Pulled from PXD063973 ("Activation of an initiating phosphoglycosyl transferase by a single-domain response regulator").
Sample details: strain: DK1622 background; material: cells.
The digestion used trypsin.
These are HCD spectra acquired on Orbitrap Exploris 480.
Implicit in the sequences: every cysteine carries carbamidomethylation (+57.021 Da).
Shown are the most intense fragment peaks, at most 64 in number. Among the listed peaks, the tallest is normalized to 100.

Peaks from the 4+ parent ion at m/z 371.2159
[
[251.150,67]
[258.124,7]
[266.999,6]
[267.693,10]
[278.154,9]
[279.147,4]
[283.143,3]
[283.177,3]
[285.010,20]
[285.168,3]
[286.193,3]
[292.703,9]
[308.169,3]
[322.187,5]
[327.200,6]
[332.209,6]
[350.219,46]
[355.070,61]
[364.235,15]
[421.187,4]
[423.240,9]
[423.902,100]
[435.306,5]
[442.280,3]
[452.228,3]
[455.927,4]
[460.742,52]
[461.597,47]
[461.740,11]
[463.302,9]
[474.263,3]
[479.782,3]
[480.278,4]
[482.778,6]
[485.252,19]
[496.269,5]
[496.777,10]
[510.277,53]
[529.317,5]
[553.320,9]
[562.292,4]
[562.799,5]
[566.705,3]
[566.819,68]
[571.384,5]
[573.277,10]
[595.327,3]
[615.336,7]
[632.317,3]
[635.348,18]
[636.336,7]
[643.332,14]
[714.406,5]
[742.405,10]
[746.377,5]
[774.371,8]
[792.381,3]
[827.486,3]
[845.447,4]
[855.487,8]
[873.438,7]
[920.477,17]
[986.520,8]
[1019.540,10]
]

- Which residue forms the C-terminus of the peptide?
  K (lysine).

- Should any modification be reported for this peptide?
  Negative.

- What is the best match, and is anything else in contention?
  VIHIVGARPNFMK
Confidence: 99%

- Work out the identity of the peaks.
    278.154 y2
  920.477 y8
  460.742 y8²⁺
  1019.540 y9
  510.277 y9²⁺
  566.819 y10²⁺
  635.348 y11²⁺
  423.902 y11³⁺
  461.597 y12³⁺
  350.219 b3
  463.302 b4
  529.317 b10²⁺
  452.228 y8-NH3²⁺
  332.209 b3-H2O
  435.306 a4
  251.150 internal IH
  285.168 internal GAR
  364.235 internal IHI

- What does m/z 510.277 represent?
  The signal at m/z 510.277 is annotated y9²⁺: the last 9 residues (VGARPNFMK), charge 2+.